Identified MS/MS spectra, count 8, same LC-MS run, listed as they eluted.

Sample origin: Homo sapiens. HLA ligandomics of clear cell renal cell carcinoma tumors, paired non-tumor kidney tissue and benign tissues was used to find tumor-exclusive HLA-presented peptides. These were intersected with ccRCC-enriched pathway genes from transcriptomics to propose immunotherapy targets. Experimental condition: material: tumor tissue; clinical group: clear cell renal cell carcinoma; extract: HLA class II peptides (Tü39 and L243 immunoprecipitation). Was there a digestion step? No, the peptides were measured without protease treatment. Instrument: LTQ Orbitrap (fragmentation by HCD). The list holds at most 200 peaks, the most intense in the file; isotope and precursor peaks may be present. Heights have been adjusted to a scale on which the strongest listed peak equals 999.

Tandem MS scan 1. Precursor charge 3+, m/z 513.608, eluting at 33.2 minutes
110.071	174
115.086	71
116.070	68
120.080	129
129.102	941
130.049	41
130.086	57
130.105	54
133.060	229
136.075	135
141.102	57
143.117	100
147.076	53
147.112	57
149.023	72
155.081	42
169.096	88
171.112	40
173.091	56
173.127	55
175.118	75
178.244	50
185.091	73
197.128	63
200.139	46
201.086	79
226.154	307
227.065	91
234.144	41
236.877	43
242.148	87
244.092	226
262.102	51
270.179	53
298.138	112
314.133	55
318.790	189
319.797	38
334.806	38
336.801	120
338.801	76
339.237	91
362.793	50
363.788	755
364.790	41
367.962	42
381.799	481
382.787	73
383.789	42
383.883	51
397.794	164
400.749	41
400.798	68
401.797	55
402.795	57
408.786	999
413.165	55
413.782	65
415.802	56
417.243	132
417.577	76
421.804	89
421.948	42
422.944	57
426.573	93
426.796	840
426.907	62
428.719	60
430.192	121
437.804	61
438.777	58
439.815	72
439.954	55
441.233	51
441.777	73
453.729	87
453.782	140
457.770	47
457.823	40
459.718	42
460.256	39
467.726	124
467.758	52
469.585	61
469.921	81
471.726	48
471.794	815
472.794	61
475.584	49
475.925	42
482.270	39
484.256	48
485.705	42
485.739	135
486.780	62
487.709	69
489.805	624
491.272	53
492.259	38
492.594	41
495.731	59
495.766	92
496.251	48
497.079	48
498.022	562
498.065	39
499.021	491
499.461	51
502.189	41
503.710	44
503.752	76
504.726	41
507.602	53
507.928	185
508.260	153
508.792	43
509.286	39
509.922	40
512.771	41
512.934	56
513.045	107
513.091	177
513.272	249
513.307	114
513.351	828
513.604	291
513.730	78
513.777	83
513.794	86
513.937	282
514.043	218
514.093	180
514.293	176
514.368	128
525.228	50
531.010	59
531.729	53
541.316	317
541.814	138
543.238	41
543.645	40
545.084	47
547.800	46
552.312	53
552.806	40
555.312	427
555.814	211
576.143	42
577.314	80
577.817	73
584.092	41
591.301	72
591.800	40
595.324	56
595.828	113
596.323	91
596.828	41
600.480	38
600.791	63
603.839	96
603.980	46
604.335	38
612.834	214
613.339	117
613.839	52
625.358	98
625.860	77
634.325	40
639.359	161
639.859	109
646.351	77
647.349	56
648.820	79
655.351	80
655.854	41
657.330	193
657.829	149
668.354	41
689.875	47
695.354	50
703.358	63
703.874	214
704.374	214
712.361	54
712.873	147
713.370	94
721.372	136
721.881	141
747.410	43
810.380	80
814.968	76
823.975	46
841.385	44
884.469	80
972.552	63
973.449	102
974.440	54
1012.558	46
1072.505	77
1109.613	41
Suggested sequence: PKIQVYSRHPAEN
Conf.: 99%
Fragment annotation: 110.071 is imm H | 133.060 is y1 | 136.075 is imm Y | 226.154 is b2 | 244.092 is y2-18 | 262.102 is y2 | 298.138 is internal PAE | 339.237 is b3 | 413.165 is y4-17 | 430.192 is y4 | 486.780 is b8^2 | 507.602 is p-18^3 | 507.928 is p-17^3 | 508.260 is p-17^3 13C | 513.604 is p^3 | 555.312 is b9^2 | 555.814 is b9^2 13C | 595.324 is b10-17^2 | 600.791 is y10^2 | 603.839 is b10^2 | 604.335 is b10^2 13C | 639.359 is b11^2 | 639.859 is b11^2 13C | 648.820 is y11-17^2 | 657.330 is y11^2 | 657.829 is y11^2 13C | 695.354 is b12-17^2 | 703.874 is b12^2 | 704.374 is b12^2 13C | 712.361 is y12-18^2 | 712.873 is y12-17^2 | 713.370 is y12-17^2 13C | 721.372 is y12^2 | 721.881 is y12^2 13C | 810.380 is y7 | 972.552 is b8 | 973.449 is y8 | 1072.505 is y9 | 1109.613 is b9

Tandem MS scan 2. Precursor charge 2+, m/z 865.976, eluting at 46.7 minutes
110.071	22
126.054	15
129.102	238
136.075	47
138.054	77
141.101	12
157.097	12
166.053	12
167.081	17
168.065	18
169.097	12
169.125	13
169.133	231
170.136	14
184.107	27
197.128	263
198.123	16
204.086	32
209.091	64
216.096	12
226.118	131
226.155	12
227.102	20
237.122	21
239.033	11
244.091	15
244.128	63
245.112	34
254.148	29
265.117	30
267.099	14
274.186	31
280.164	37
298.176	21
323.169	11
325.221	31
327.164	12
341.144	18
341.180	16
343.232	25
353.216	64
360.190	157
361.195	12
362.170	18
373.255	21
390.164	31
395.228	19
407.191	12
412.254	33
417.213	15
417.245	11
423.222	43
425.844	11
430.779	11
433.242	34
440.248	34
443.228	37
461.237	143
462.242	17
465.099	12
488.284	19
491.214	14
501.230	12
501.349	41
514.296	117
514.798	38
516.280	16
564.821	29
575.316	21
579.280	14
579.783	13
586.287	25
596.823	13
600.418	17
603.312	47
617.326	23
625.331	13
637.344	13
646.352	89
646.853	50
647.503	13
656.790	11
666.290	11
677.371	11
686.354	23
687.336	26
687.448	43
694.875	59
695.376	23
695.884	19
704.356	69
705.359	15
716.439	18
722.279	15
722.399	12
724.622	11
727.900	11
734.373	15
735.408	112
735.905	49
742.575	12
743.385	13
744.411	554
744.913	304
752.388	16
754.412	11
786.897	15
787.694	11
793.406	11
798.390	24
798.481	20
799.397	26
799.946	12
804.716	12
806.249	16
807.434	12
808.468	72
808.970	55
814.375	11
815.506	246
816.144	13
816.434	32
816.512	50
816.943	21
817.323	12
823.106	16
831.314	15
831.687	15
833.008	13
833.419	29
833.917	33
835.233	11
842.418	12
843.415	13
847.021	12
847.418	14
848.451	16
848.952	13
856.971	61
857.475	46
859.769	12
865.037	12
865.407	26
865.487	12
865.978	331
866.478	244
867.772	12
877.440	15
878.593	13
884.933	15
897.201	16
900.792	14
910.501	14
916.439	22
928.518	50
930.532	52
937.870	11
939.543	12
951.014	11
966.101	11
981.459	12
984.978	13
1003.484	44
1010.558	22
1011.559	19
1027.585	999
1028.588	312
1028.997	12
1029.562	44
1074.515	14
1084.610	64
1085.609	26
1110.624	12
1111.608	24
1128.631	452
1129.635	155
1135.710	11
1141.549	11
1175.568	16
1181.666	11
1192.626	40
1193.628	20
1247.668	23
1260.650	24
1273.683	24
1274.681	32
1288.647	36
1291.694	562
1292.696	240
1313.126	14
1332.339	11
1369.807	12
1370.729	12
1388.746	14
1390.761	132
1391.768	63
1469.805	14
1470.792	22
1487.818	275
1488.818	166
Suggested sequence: DKPVYTPDQSVKVRV
Conf.: 99%
Fragment annotation: 136.075 is imm Y | 169.133 is internal PV-28 | 170.136 is internal PV-28 13C | 197.128 is internal PV | 216.096 is internal QS | 226.118 is b2-18 | 226.155 is internal KP | 227.102 is b2-17 | 237.122 is internal YT-28 | 244.091 is internal DQ | 244.128 is b2 | 265.117 is internal YT | 274.186 is y2 | 323.169 is b3-18 | 325.221 is internal KPV | 341.144 is internal PDQ | 341.180 is b3 | 360.190 is internal PVY | 361.195 is internal PVY 13C | 362.170 is internal YTP | 373.255 is y3 | 412.254 is a4 | 423.222 is b4-17 | 440.248 is b4 | 461.237 is internal PVYT | 462.242 is internal PVYT 13C | 488.284 is internal KPVY | 501.349 is y4 | 514.296 is y9^2 | 514.798 is y9^2 13C | 564.821 is y10^2 | 575.316 is a5 | 586.287 is b5-17 | 600.418 is y5 | 603.312 is b5 | 637.344 is y11-18^2 | 646.352 is y11^2 | 646.853 is y11^2 13C | 686.354 is b6-18 | 687.336 is b6-17 | 687.448 is y6 | 704.356 is b6 | 705.359 is b6 13C | 735.408 is y13-18^2 | 735.905 is y13-18^2 13C | 744.411 is y13^2 | 744.913 is y13^2 13C | 798.481 is y7-17 | 799.946 is y14-17^2 | 807.434 is b14^2 | 815.506 is y7 | 816.512 is y7 13C | 856.971 is p-18^2 | 857.475 is p-18^2 13C | 916.439 is b8 | 930.532 is y8 | 1010.558 is y9-17 | 1011.559 is y9-17 13C | 1027.585 is y9 | 1028.588 is y9 13C | 1110.624 is y10-18 | 1111.608 is y10-17 | 1128.631 is y10 | 1129.635 is y10 13C | 1273.683 is y11-18 | 1274.681 is y11-18 13C | 1291.694 is y11 | 1292.696 is y11 13C | 1390.761 is y12 | 1391.768 is y12 13C | 1469.805 is y13-18 | 1470.792 is y13-17 | 1487.818 is y13 | 1488.818 is y13 13C

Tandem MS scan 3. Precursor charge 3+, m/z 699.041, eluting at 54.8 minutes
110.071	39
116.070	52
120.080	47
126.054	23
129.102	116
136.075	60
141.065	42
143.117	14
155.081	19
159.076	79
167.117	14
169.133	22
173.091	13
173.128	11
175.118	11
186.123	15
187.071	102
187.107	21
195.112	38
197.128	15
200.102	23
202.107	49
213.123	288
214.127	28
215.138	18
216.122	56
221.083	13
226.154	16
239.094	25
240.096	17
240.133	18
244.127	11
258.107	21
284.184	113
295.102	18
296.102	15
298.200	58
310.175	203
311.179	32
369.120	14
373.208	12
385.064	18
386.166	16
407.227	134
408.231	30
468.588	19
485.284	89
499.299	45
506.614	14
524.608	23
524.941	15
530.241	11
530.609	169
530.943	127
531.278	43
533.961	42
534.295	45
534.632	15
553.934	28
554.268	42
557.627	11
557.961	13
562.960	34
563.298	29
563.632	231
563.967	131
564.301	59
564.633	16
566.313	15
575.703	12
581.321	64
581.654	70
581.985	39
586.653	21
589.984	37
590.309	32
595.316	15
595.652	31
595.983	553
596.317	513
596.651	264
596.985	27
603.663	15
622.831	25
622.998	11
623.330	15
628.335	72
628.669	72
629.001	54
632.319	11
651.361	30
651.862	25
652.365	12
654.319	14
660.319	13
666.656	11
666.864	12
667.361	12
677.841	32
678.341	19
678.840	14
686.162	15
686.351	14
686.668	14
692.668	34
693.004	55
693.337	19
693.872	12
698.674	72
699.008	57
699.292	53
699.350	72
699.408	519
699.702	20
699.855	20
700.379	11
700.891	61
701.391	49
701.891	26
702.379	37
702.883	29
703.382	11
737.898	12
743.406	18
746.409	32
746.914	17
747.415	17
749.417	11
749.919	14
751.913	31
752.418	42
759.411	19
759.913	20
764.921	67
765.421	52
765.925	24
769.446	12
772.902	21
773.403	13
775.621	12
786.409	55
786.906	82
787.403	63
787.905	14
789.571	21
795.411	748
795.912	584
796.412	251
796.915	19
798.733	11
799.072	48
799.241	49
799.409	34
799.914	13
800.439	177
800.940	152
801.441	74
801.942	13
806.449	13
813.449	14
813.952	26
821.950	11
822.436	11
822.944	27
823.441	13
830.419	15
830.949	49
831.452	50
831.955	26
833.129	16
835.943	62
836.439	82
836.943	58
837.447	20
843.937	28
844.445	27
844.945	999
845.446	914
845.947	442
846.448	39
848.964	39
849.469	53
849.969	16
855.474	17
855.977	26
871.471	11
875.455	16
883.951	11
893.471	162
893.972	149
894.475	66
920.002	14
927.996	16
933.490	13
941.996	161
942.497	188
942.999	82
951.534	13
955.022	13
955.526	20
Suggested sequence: GEAQVKIWRRSYDVPPPP
Conf.: 90%
Fragment annotation: 116.070 is y1 | 136.075 is imm Y | 159.076 is a2 | 169.133 is internal VP-28 | 187.071 is b2 | 195.112 is y2-18 | 197.128 is internal VP | 200.102 is internal AQ | 213.123 is y2 | 214.127 is y2 13C | 258.107 is b3 | 310.175 is y3 | 311.179 is y3 13C | 386.166 is b4 | 407.227 is y4 | 408.231 is y4 13C | 595.316 is b6-18 | 737.898 is b12^2 | 786.409 is b13-18^2 | 786.906 is b13-18^2 13C | 787.403 is b13-18^2 13C2 | 787.905 is b13-18^2 13C3 | 795.411 is b13^2 | 795.912 is b13^2 13C | 796.412 is b13^2 13C2 | 796.915 is b13^2 13C3 | 835.943 is b14-18^2 | 836.439 is b14-17^2 | 836.943 is b14-17^2 13C | 837.447 is b14-17^2 13C2 | 844.945 is b14^2 | 845.446 is b14^2 13C | 845.947 is b14^2 13C2 | 846.448 is b14^2 13C3 | 855.474 is y14^2 | 855.977 is y14^2 13C | 893.471 is b15^2 | 893.972 is b15^2 13C | 894.475 is b15^2 13C2 | 933.490 is b16-17^2 | 941.996 is b16^2 | 942.497 is b16^2 13C | 942.999 is b16^2 13C2 | 955.022 is y16^2 | 955.526 is y16^2 13C

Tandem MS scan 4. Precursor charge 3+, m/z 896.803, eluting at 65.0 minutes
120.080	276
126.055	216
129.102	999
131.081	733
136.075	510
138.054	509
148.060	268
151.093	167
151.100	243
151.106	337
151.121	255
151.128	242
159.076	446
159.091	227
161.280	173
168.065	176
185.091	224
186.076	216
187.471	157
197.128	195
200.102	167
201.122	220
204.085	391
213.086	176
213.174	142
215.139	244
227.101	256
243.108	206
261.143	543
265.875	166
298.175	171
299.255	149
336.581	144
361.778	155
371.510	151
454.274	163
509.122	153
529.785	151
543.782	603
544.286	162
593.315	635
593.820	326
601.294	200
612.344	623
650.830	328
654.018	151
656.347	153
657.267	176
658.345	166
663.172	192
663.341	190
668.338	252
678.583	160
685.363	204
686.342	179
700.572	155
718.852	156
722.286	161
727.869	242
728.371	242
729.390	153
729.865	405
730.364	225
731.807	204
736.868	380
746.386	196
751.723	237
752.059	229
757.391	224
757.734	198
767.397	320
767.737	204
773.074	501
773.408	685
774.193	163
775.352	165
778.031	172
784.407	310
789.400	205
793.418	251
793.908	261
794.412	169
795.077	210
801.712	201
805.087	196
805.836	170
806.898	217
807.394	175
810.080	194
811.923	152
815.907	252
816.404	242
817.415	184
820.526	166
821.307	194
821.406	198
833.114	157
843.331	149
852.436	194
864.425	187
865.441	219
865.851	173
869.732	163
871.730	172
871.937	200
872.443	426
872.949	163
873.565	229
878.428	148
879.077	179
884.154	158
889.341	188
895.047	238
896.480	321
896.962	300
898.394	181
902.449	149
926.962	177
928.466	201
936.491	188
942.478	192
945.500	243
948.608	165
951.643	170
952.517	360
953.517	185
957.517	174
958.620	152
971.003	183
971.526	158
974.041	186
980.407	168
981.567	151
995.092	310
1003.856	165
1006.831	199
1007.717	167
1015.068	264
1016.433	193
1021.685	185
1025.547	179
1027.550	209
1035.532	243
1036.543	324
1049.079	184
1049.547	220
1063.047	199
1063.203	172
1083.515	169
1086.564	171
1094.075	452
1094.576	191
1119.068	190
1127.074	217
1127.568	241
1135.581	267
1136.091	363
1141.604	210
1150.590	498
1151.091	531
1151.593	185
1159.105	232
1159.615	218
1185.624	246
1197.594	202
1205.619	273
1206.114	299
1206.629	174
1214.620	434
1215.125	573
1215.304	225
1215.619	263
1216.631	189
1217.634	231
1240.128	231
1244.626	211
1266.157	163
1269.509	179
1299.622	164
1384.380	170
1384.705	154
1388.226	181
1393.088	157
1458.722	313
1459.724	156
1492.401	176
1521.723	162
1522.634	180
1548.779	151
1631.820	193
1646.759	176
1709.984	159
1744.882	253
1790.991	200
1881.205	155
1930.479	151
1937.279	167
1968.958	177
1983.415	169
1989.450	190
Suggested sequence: SAPSLRPKDYEVDATLKSLNNQIE
Conf.: 99%
Fragment annotation: 131.081 is a2 | 136.075 is imm Y | 148.060 is y1 | 159.076 is b2 | 261.143 is y2 | 298.175 is internal PSL | 454.274 is internal PSLR | 529.785 is y9^2 | 612.344 is b6 | 663.341 is b12-18^2 | 729.865 is b13^2 | 730.364 is b13^2 13C | 806.898 is b15-18^2 | 807.394 is b15-18^2 13C | 815.907 is b15^2 | 816.404 is b15^2 13C | 872.443 is b16^2 | 872.949 is b16^2 13C | 928.466 is y8-17 | 936.491 is b17^2 | 945.500 is y8 | 952.517 is b9 | 953.517 is b9 13C | 971.003 is b18-18^2 | 1027.550 is b19-18^2 | 1036.543 is b19^2 | 1141.604 is y10-18 | 1150.590 is b21^2 | 1151.091 is b21^2 13C | 1151.593 is b21^2 13C2 | 1205.619 is b22-18^2 | 1206.114 is b22-18^2 13C | 1214.620 is b22^2 | 1215.125 is b22^2 13C | 1215.619 is b22^2 13C2 | 1216.631 is a11 | 1217.634 is a11 13C | 1244.626 is b11 | 1458.722 is b13 | 1459.724 is b13 13C

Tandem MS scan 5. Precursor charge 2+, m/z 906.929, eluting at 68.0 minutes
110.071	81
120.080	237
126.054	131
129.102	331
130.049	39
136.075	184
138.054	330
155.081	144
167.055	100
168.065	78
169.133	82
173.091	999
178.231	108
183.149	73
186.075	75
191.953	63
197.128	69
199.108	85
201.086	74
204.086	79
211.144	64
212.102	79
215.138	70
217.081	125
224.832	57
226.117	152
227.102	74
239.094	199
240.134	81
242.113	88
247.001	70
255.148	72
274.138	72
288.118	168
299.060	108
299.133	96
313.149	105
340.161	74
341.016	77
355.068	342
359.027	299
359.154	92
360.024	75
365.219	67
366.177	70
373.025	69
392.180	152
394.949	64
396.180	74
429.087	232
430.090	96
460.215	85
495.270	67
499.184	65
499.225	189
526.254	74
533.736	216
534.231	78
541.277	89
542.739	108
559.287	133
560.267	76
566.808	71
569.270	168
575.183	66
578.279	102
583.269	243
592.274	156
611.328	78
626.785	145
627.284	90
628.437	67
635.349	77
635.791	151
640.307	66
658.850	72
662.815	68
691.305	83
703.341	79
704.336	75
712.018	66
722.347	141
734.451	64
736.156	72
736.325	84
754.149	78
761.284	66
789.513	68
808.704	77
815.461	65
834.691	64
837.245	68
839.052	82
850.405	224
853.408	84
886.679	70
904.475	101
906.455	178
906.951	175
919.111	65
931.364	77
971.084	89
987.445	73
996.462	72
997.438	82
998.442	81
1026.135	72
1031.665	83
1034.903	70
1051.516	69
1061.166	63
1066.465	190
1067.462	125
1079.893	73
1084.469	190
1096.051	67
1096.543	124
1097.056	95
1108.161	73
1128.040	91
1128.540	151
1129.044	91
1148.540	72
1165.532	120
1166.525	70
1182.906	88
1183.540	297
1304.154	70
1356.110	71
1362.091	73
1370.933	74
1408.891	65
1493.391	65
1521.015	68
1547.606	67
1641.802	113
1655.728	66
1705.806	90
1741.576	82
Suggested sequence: FPQSVYQM[+15.9949]SVSEAAVPG
Conf.: 98%
Fragment annotation: 120.080 is imm F | 136.075 is imm Y | 155.081 is y2-18 | 173.091 is y2 | 274.138 is internal SVS | 288.118 is internal SEA | 313.149 is internal PQS | 359.154 is internal SEAA | 460.215 is b4 | 541.277 is b5-18 | 559.287 is b5 | 703.341 is internal PQSVYQ | 722.347 is b6 | 850.405 is b7 | 997.438 is b8 | 998.442 is b8 13C | 1066.465 is b9-18 | 1067.462 is b9-18 13C | 1084.469 is b9 | 1165.532 is b10-18 | 1166.525 is b10-18 13C | 1183.540 is b10

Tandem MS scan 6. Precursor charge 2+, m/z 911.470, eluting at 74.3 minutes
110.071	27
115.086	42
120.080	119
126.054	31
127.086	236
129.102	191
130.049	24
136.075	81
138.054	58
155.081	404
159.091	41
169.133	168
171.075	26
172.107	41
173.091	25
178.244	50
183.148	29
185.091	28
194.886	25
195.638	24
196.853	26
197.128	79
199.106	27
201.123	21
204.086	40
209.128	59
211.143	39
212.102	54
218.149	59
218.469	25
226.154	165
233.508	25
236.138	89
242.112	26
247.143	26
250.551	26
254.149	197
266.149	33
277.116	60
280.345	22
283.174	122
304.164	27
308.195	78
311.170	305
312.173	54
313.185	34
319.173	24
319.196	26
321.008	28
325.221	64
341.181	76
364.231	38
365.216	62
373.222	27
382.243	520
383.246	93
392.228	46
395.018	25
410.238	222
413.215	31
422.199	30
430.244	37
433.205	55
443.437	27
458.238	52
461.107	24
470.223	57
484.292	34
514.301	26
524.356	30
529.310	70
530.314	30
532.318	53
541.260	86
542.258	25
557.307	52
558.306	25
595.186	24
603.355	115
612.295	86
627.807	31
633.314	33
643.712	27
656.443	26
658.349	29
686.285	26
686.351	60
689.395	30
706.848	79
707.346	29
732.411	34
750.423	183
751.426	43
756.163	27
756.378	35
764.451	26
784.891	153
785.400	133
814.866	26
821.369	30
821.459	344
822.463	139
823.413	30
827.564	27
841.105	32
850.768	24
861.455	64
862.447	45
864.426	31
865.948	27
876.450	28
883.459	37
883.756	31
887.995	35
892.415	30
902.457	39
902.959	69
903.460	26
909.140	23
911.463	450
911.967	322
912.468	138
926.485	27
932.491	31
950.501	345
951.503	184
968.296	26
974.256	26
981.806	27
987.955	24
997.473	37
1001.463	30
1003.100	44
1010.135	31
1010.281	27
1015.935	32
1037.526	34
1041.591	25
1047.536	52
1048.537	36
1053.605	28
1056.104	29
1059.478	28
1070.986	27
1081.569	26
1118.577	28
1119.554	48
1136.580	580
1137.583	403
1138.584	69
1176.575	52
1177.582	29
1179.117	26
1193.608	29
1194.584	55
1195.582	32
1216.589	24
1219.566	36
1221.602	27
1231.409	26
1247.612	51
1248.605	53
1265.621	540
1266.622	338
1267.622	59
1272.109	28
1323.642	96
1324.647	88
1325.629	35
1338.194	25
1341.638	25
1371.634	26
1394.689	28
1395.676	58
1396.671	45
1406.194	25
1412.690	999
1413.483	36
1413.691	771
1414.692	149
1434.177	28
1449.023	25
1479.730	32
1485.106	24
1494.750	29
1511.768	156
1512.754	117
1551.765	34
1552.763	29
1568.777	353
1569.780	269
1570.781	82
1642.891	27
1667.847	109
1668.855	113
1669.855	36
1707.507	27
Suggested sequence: GPVGVFEWEAFARGTKA
Conf.: 99%
Fragment annotation: 120.080 is imm F | 127.086 is a2 | 155.081 is b2 | 159.091 is imm W | 169.133 is internal PV-28 | 197.128 is internal PV | 201.123 is y2-17 | 218.149 is y2 | 226.154 is a3 | 236.138 is b3-18 | 247.143 is internal VF | 254.149 is b3 | 277.116 is internal FE | 283.174 is a4 | 304.164 is internal GVF | 311.170 is b4 | 312.173 is b4 13C | 319.196 is y3 | 382.243 is a5 | 383.246 is a5 13C | 392.228 is b5-18 | 410.238 is b5 | 433.205 is internal GVFE | 529.310 is a6 | 530.314 is a6 13C | 532.318 is y5 | 557.307 is b6 | 558.306 is b6 13C | 603.355 is y6 | 633.314 is y11^2 | 658.349 is a7 | 686.351 is b7 | 706.848 is y12^2 | 707.346 is y12^2 13C | 732.411 is y7-18 | 750.423 is y7 | 751.426 is y7 13C | 756.378 is y13^2 | 784.891 is y14^2 | 785.400 is y14^2 13C | 821.459 is y8 | 822.463 is y8 13C | 902.457 is p-18^2 | 902.959 is p-18^2 13C | 903.460 is p-18^2 13C2 | 911.463 is p^2 | 911.967 is p^2 13C | 912.468 is p^2 13C2 | 932.491 is y9-18 | 950.501 is y9 | 951.503 is y9 13C | 1001.463 is b9 | 1118.577 is y10-18 | 1119.554 is y10-17 | 1136.580 is y10 | 1137.583 is y10 13C | 1138.584 is y10 13C2 | 1219.566 is b11 | 1247.612 is y11-18 | 1248.605 is y11-17 | 1265.621 is y11 | 1266.622 is y11 13C | 1267.622 is y11 13C2 | 1394.689 is y12-18 | 1395.676 is y12-17 | 1396.671 is y12-17 13C | 1412.690 is y12 | 1413.691 is y12 13C | 1414.692 is y12 13C2 | 1511.768 is y13 | 1551.765 is y14-17 | 1552.763 is y14-17 13C | 1568.777 is y14 | 1569.780 is y14 13C | 1570.781 is y14 13C2 | 1667.847 is y15 | 1668.855 is y15 13C | 1669.855 is y15 13C2

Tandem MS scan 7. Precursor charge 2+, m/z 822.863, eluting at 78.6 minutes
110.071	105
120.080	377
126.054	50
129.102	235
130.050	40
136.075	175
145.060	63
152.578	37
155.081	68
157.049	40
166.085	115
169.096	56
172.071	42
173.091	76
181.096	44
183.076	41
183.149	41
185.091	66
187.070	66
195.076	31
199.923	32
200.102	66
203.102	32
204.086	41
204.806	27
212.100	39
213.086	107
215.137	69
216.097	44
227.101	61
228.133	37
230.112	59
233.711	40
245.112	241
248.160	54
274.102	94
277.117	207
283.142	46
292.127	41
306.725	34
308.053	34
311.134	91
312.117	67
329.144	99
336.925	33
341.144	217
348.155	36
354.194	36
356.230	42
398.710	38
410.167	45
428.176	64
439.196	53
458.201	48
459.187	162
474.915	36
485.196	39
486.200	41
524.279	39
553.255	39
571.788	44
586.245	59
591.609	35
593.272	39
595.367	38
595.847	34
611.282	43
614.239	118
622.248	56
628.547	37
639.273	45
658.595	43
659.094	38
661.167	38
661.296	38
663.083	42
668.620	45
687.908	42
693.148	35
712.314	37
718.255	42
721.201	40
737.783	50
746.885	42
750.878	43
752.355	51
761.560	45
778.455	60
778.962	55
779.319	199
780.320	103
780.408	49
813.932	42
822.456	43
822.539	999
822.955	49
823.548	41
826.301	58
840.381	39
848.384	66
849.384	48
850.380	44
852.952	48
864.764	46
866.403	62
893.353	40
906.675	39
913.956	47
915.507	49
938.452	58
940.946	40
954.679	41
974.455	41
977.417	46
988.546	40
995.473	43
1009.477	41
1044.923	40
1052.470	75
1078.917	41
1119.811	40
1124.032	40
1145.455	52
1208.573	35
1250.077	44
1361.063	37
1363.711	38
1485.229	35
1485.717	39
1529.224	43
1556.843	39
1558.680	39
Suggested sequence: QAEFYLNPDQSGEF
Conf.: 90%
Fragment annotation: 120.080 is imm F | 136.075 is imm Y | 166.085 is y1 | 183.076 is b2-17 | 200.102 is b2 | 274.102 is internal SGE | 277.117 is y2-18 | 311.134 is b3-18 | 312.117 is b3-17 | 329.144 is b3 | 341.144 is internal PDQ | 348.155 is internal AEF | 428.176 is internal PDQS | 458.201 is b4-18 | 459.187 is b4-17 | 485.196 is internal PDQSG | 611.282 is a5 | 614.239 is internal PDQSGE | 622.248 is b5-17 | 639.273 is b5 | 752.355 is b6 | 779.319 is y7 | 780.320 is y7 13C | 848.384 is b7-18 | 849.384 is b7-18 13C | 850.380 is b7-18 13C2 | 866.403 is b7 | 893.353 is y8

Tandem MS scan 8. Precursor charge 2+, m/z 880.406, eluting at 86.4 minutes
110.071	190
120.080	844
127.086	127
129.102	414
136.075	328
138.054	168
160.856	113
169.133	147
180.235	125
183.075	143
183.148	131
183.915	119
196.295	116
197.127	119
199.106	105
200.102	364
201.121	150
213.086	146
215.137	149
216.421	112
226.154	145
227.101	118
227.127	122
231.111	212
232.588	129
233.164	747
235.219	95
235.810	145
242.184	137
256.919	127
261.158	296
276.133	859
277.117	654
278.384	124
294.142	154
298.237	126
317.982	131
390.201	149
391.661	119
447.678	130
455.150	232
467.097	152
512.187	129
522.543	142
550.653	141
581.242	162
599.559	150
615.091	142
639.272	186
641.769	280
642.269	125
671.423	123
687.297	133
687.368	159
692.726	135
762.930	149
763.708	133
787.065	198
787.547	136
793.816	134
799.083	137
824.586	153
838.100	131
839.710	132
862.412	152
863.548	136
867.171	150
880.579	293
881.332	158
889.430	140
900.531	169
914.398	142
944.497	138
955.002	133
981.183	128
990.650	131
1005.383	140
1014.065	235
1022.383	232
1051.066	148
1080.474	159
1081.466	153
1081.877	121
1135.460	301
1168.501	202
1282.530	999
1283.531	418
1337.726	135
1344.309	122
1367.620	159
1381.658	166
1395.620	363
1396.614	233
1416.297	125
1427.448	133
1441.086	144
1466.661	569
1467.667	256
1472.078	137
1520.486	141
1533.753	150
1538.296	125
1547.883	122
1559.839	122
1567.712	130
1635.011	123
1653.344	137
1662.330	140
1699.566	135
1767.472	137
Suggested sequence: FLEQYFHDSDLAQF
Conf.: 90%
Fragment annotation: 110.071 is imm H | 120.080 is imm F | 136.075 is imm Y | 233.164 is a2 | 261.158 is b2 | 276.133 is y2-18 | 277.117 is y2-17 | 294.142 is y2 | 390.201 is b3 | 455.150 is internal HDSD | 641.769 is b10^2 | 642.269 is b10^2 13C | 914.398 is y8-18 | 1080.474 is b8 | 1282.530 is b10 | 1283.531 is b10 13C | 1367.620 is a11 | 1395.620 is b11 | 1396.614 is b11 13C | 1466.661 is b12 | 1467.667 is b12 13C